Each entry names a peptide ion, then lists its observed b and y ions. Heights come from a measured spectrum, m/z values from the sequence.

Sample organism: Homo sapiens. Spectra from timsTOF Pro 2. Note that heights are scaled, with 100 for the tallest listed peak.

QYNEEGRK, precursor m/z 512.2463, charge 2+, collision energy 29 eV
peak 732.363 / 100 y6
peak 489.278 / 69 y4
peak 406.172 / 67 b3
peak 618.321 / 60 y5
peak 721.279 / 53 b6
peak 360.235 / 34 y3
peak 895.427 / 33 y7
peak 303.214 / 16 y2

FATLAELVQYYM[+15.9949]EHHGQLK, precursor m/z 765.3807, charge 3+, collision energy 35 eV
peak 360.201 / 100 y6++
peak 498.240 / 75 y8++
peak 931.449 / 63 y15++
peak 504.282 / 60 b5
peak 219.113 / 58 b2
peak 320.160 / 52 b3
peak 719.395 / 52 y6
peak 774.867 / 52 y12++
peak 433.245 / 51 b4
peak 895.930 / 51 y14++
peak 661.303 / 45 y10++
peak 579.772 / 36 y9++
peak 633.324 / 36 b6
peak 987.991 / 36 y16++
peak 725.333 / 36 y11++
peak 1074.515 / 30 b18++
peak 445.277 / 27 y4
peak 746.408 / 24 b7
peak 831.409 / 23 y13++
peak 1038.515 / 21 y17++
peak 1074.033 / 20 y18++
peak 848.437 / 9 y7
peak 582.336 / 8 y5

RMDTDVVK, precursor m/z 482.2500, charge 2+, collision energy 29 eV
peak 718.319 / 100 b6
peak 246.181 / 44 y2
peak 561.324 / 40 y5
peak 619.250 / 35 b5
peak 504.223 / 30 b4
peak 817.387 / 22 b7
peak 403.176 / 19 b3
peak 345.250 / 17 y3

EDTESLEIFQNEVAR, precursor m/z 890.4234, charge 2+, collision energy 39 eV
peak 863.437 / 100 y7
peak 716.369 / 97 y6
peak 804.326 / 71 b7
peak 588.310 / 55 y5
peak 976.521 / 54 y8
peak 345.224 / 51 y3
peak 475.167 / 51 b4
peak 1105.564 / 47 y9
peak 675.283 / 47 b6
peak 917.410 / 45 b8
peak 245.077 / 38 b2
peak 474.267 / 32 y4
peak 246.156 / 30 y2
peak 346.124 / 24 b3
peak 562.199 / 19 b5
peak 1305.680 / 17 y11
peak 1218.648 / 8 y10
peak 1064.478 / 4 b9

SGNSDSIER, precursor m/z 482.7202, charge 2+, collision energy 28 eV
peak 706.337 / 100 y6
peak 304.162 / 66 y2
peak 504.278 / 62 y4
peak 619.305 / 45 y5
peak 877.401 / 34 y8
peak 417.246 / 33 y3
peak 820.380 / 30 y7
peak 346.136 / 27 b4
peak 548.195 / 22 b6

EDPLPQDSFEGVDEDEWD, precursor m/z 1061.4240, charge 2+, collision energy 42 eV
peak 342.130 / 100 b3
peak 455.214 / 81 b4
peak 320.124 / 74 y2
peak 1029.452 / 67 b9
peak 1093.396 / 41 y9
peak 1158.495 / 39 b10
peak 1558.654 / 33 b14
peak 795.352 / 29 b7
peak 808.263 / 26 y6
peak 1314.585 / 24 b12
peak 964.353 / 23 y8
peak 449.167 / 22 y3
peak 564.194 / 14 y4
peak 882.384 / 13 b8
peak 680.325 / 11 b6
peak 907.332 / 11 y7

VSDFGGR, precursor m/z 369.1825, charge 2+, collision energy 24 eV
peak 638.289 / 100 y6
peak 302.135 / 71 b3
peak 232.140 / 70 y2
peak 551.257 / 62 y5
peak 436.230 / 51 y4
peak 289.162 / 15 y3

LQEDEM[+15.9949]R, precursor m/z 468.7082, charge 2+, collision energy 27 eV
peak 695.266 / 100 y5
peak 566.224 / 36 y4
peak 451.197 / 18 y3
peak 823.325 / 18 y6
peak 242.150 / 14 b2
peak 322.154 / 13 y2

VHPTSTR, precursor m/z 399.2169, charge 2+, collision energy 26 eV
peak 561.299 / 100 y5
peak 237.135 / 19 b2
peak 464.246 / 13 y4
peak 522.267 / 10 b5
peak 698.358 / 8 y6
peak 363.199 / 8 y3
peak 334.187 / 7 b3

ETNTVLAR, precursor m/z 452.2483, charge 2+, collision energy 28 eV
peak 359.240 / 100 y3
peak 559.356 / 77 y5
peak 673.399 / 65 y6
peak 458.309 / 58 y4
peak 246.156 / 32 y2
peak 446.188 / 22 b4
peak 345.140 / 21 b3
peak 774.447 / 18 y7
peak 545.257 / 5 b5

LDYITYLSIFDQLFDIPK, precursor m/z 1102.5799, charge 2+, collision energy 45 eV
peak 606.313 / 100 b5
peak 244.166 / 98 y2
peak 392.182 / 84 b3
peak 505.266 / 84 b4
peak 975.515 / 84 y8
peak 472.277 / 68 y4
peak 619.345 / 68 y5
peak 357.250 / 62 y3
peak 1435.783 / 59 y12
peak 769.377 / 57 b6
peak 882.461 / 46 b7
peak 1122.583 / 43 y9
peak 732.429 / 38 y6
peak 969.493 / 21 b8
peak 1322.699 / 21 y11
peak 860.488 / 18 y7

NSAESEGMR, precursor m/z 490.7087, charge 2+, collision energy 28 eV
peak 708.298 / 100 y6
peak 779.335 / 85 y7
peak 579.255 / 68 y5
peak 492.223 / 33 y4
peak 273.119 / 22 b3
peak 363.181 / 20 y3
peak 866.367 / 19 y8
peak 402.162 / 18 b4
peak 806.299 / 14 b8
peak 202.082 / 9 b2
peak 306.159 / 9 y2
peak 489.194 / 8 b5